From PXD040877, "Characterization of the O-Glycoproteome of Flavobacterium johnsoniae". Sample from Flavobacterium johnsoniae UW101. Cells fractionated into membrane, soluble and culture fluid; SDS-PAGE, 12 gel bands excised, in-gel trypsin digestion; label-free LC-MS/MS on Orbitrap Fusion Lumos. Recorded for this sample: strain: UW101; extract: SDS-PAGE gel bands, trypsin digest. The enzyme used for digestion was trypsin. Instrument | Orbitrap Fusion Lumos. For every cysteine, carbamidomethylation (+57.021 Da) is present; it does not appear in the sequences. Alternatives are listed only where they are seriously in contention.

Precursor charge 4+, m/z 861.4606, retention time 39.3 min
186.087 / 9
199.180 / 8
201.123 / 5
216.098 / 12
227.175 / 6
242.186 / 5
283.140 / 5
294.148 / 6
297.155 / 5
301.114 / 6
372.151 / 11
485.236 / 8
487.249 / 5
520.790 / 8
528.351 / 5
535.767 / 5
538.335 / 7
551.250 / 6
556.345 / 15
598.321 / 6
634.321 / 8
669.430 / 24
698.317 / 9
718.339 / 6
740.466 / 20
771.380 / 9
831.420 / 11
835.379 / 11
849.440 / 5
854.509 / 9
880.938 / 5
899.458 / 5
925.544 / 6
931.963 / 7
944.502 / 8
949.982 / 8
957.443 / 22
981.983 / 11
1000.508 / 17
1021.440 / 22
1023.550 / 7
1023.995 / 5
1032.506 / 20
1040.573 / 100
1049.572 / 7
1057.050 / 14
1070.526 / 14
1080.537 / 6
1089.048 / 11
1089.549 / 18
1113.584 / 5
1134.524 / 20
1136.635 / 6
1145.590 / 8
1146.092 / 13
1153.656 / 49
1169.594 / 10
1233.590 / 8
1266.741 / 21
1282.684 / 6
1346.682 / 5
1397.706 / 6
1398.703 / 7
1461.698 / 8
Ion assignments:
  294.148 y2
  551.250 y4
  698.317 y5
  835.379 y6
  1021.440 y8
  1134.524 y9
  1233.590 y10
  1346.682 y11
  1461.698 y12
  880.938 y15^2
  981.983 y17^2
  1032.506 y18^2
  1089.048 y19^2
  1145.590 y20^2
  242.186 b2
  556.345 b5
  669.430 b6
  740.466 b7
  854.509 b8
  925.544 b9
  1040.573 b10
  520.790 b10^2
  1153.656 b11
  1266.741 b12
  487.249 y4-CH4SO
  634.321 y5-CH4SO
  771.380 y6-CH4SO
  957.443 y8-CH4SO
  1070.526 y9-CH4SO
  1169.594 y10-CH4SO
  1282.684 y11-CH4SO
  1397.706 y12-CH4SO
  949.982 y17-CH4SO^2
  1000.508 y18-CH4SO^2
  1023.995 y18-NH3^2
  1057.050 y19-CH4SO^2
  1080.537 y19-NH3^2
  1113.584 y20-CH4SO^2
  538.335 b5-H2O
  1023.550 b10-NH3
  1136.635 b11-NH3
  528.351 a5
  186.087 int(AN)
  199.180 int(II-CO)
  201.123 int(TV)
  216.098 int(NT)
  227.175 int(II)
  301.114 int(NAD)
  372.151 int(ANAD)
  1089.549 y19^2+i
  1146.092 y20^2+i
  1398.703 y12-CH4SO+i
Matches:
1. KLNTVIANADIIITTTGNKDIVLGEHFEQM[+15.9949]K - 0.99
Mods: oxidation on M30
Elemental formula: C151H252N40O49S
Calculated mass: 3441.8178 Da
Mass error: -1.3 ppm
Share of listed intensity explained: 90%
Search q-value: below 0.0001
Source protein: Adenosylhomocysteinase (ahcY, A5FJK3)
Taxon: Flavobacterium johnsoniae
Precursor neutral mass: 3441.813 Da
Residues the ladder does not order: K1-L2, N3-V5, G17-K19, G24-E25, E28-Q29, M30-K31